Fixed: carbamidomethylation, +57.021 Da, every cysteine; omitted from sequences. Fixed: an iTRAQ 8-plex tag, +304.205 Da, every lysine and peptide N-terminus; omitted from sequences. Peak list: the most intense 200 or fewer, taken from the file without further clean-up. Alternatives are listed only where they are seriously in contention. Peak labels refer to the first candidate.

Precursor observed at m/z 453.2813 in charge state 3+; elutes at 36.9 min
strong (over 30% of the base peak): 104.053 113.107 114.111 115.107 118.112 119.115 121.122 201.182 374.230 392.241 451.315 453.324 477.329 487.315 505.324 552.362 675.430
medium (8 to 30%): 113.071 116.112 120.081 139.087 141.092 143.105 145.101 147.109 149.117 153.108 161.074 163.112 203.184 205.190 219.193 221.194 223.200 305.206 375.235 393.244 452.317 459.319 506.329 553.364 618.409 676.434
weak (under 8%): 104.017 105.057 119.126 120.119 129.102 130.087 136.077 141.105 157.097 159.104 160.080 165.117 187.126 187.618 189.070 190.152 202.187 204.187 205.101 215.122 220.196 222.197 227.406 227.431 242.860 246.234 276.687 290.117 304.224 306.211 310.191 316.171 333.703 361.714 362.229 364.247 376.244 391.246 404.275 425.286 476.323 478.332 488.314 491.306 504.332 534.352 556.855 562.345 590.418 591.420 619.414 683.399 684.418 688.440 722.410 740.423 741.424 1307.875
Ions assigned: 104.053 immonium M | 105.057 immonium M 13C | 113.107 reporter ion | 114.111 reporter ion | 115.107 reporter ion | 116.112 reporter ion | 118.112 reporter ion | 119.115 reporter ion | 120.119 reporter ion | 121.122 reporter ion | 161.074 int GM-CO | 189.070 int GM | 276.687 y2++ | 290.117 int GMT | 361.714 y4-H2O++ | 364.247 a1 | 392.241 b1 | 393.244 b1 13C | 451.315 y1 | 452.317 y1 13C | 477.329 a2 | 478.332 a2 13C | 487.315 b2-H2O | 505.324 b2 | 506.329 b2 13C | 534.352 y2-H2O | 552.362 y2 | 553.364 y2 13C | 590.418 a3 | 591.420 a3 13C | 618.409 b3 | 619.414 b3 13C | 675.430 b4 | 676.434 b4 13C | 683.399 y3 | 722.410 y4-H2O | 740.423 y4 | 741.424 y4 13C
Top candidate: SLIGMTK (99%)
Error: -2.9 ppm
Explained intensity: 65%
Precursor neutral mass: 1356.822 Da
Residues whose order the peaks leave open: none

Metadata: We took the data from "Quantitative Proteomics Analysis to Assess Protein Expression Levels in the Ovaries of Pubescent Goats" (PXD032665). Species of origin: Capra hircus. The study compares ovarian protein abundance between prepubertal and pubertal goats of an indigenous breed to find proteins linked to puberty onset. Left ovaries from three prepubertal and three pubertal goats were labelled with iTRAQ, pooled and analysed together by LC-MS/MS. For digestion, trypsin was used. MS used: Q Exactive HF.